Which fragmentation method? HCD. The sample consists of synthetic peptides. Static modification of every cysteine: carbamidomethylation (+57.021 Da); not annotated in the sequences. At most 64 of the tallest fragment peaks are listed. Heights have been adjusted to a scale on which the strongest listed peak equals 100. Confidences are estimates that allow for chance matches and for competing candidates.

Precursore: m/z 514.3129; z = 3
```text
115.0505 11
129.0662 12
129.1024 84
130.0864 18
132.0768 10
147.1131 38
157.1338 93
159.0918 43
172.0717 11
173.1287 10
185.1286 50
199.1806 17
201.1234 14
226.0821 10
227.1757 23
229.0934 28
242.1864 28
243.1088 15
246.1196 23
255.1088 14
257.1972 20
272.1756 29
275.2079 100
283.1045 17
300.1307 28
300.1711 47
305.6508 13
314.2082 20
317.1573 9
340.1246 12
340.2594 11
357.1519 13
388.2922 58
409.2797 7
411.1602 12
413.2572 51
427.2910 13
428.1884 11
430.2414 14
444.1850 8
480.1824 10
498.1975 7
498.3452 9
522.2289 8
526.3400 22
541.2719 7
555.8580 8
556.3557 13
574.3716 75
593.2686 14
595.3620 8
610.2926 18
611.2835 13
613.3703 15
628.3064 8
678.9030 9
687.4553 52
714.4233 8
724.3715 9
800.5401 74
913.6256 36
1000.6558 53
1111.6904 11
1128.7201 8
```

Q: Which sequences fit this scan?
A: IAGGNQSILLWIKK
Confidence: 99%

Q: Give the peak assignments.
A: 115.0505 [internal-GG], 129.0662 [internal-AG], 129.1024 [y1-H2O+], 130.0864 [y1-NH3+], 147.1131 [y1+], 157.1338 [a2+], 159.0918 [imm. W], 172.0717 [internal-GN], 173.1287 [internal-SI-CO], 185.1286 [b2+], 199.1806 [internal-IL-CO], 201.1234 [internal-SI], 227.1757 [internal-IL], 229.0934 [internal-GGN], 242.1864 [internal-IK], 243.1088 [internal-NQ], 257.1972 [y2-H2O+], 272.1756 [internal-LW-CO], 275.2079 [y2+], 300.1307 [internal-GNQ], 300.1711 [internal-LW], 314.2082 [internal-SIL], 340.2594 [internal-ILL], 357.1519 [internal-GGNQ], 388.2922 [y3+], 413.2572 [internal-LLW], 427.2910 [internal-SILL], 526.3400 [internal-ILLW], 541.2719 [b6+], 555.8580 [y9-H2O++], 574.3716 [y4+], 610.2926 [b7-H2O+], 611.2835 [b7-NH3+], 613.3703 [y10-NH3++], 628.3064 [b7+], 678.9030 [y12++], 687.4553 [y5+], 714.4233 [y13++], 800.5401 [y6+], 913.6256 [y7+], 1000.6558 [y8+], 1111.6904 [y9-NH3+], 1128.7201 [y9+]

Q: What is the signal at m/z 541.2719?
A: The peak at m/z 541.2719 belongs to b6+, i.e. the first 6 residues (IAGGNQ), charge 1+.

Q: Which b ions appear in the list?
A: b2, b6 and b7.